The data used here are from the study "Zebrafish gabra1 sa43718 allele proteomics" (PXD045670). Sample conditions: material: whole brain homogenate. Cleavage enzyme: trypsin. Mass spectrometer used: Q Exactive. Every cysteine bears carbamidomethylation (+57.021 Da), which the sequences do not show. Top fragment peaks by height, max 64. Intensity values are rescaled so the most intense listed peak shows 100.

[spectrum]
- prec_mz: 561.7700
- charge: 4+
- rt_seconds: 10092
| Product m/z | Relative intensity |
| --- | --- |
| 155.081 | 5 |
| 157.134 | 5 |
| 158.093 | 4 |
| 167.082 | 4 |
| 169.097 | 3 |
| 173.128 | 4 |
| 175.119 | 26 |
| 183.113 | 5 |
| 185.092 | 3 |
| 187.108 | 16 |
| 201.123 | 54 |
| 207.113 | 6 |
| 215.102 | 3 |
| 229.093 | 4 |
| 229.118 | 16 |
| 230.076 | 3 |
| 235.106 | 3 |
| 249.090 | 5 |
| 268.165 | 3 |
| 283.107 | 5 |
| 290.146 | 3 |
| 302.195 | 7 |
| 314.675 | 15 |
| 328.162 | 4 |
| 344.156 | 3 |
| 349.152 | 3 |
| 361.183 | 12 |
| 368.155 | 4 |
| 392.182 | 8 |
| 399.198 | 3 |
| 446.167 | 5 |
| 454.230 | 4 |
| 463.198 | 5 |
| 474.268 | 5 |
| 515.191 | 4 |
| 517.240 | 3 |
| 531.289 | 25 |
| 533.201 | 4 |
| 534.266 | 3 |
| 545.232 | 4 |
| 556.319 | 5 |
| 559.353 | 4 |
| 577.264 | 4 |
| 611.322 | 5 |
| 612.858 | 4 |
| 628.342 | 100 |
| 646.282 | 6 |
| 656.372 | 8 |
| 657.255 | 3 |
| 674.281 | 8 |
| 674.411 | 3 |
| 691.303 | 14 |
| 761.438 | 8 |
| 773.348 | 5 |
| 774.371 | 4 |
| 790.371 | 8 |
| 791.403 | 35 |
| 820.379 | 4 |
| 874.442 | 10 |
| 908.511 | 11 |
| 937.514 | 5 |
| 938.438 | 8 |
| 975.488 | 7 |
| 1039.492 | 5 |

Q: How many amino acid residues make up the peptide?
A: The peptide has 21 residues.

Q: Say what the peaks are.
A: 175.119: y1; 290.146: y2; 361.183: y3; 474.268: y4; 531.289: y5; 628.342: y6; 314.675: y6++; 791.403: y7; 938.438: y8; 1039.492: y9; 229.118: b2; 392.182: b3; 577.264: b5; 691.303: b6; 790.371: b7; 158.093: y1-NH3; 344.156: y3-NH3; 774.371: y7-NH3; 874.442: y8-CH4SO; 975.488: y9-CH4SO; 674.281: b6-NH3; 773.348: b7-NH3; 201.123: a2; 155.081: int(PG); 207.113: int(YA-CO); 229.093: int(NN); 235.106: int(YA); 249.090: int(TM[Oxidation]); 268.165: int(PGI); 328.162: int(NNV); 349.152: int(YAN); 399.198: int(ANNV); 454.230: int(PGIAD)

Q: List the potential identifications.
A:
- DLYANNVLSGGTTM[Oxidation]YPGIADR 0.99